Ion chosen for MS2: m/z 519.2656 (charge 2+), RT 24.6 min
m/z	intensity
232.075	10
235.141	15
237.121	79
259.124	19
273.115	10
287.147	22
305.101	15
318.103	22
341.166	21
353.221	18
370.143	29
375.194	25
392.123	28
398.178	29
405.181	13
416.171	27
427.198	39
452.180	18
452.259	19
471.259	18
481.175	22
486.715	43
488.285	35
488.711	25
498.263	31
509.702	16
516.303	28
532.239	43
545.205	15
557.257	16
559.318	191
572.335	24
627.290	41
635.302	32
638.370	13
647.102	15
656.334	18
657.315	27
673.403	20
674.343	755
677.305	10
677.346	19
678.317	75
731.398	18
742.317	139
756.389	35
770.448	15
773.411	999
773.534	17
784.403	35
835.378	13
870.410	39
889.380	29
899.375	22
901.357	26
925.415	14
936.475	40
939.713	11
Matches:
1. TYVDAIAER | confident, 99%
Modifications: none
Molecular formula: C45H72N12O16
Mass error: -2.2 ppm
Intensity explained: 66%
From protein: Portal protein (11, Q9B0B0)
Organism: Mycobacterium phage
Measured neutral mass: 1036.517 Da
Order taken from the database: A7-R9
Labelled peaks: a2 237.12 | y3 375.19 | y4-NH3 471.26 | y4 488.29 | b5-H2O 532.24 | y5 559.32 | y6-H2O 656.33 | y6-NH3 657.32 | y6 674.34 | y7-NH3 756.39 | y7 773.41 | y8 936.48

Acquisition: In terms of species, the sample is from Mycobacterium phage Bxb1. Sample conditions: material: purified phage particles; extract: SDS lysate, S-trap tryptic digest. Digestion: trypsin. Spectra from timsTOF Pro 2.